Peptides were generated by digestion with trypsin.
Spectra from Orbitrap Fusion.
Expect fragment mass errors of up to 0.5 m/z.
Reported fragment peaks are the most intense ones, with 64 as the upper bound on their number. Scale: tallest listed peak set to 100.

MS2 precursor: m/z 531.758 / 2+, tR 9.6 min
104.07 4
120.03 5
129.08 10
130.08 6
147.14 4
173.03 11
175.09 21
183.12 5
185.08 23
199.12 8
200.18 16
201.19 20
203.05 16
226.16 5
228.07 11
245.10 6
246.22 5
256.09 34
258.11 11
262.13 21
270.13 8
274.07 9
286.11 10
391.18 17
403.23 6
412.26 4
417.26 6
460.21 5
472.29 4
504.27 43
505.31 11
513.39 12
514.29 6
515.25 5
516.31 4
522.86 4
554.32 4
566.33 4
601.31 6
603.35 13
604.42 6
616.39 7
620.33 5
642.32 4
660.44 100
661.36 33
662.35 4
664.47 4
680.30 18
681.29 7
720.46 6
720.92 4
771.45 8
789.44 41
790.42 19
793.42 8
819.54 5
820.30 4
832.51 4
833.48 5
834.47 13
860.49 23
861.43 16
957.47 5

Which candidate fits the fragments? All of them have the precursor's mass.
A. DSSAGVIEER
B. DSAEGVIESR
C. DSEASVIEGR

Choice B (DSAEGVIESR). How many b and y ions match? 3 for A, 12 for B and 5 for C.

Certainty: 99%
Peak identities: y(6) = 660.44, y(4) = 504.27, y(7) = 789.44, b(3)-H2O = 256.09, y(6) iso1 = 661.36, b(2)-H2O = 185.08, y(8) = 860.49, y(1) or a(2) = 175.09, y(2) = 262.13, y(7) iso1 = 790.42, y(3) = 391.18, y(8) iso1 = 861.43, b(2) = 203.05, y(5) = 603.35, y(4) iso1 = 505.31, b(3) = 274.07, y(7)-H2O = 771.45, b(4) = 403.23, y(2)-NH3 = 245.10, y(5) iso1 = 604.42, b(5) = 460.21, precursor-H2O^2 = 522.86, y(6)-H2O = 642.32